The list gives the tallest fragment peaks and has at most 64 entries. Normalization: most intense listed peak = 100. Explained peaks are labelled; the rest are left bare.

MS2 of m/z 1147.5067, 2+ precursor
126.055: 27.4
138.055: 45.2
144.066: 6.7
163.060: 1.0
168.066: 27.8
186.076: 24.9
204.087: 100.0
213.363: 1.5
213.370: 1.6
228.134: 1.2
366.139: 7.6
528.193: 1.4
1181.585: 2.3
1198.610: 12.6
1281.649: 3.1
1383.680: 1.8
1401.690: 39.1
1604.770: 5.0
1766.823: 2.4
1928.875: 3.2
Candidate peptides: not identified

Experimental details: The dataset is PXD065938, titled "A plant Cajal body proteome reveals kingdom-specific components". The material is from Nicotiana benthamiana. Sample details: material: leaf; extract: streptavidin-enriched biotinylated proteins; treatment: biotin labelling; method: Q Exactive HF, top7; pooled peak list. Proteins were digested with trypsin. These are deconvoluted peaks, so an ion of higher charge, the precursor included, can appear at its 1+ m/z.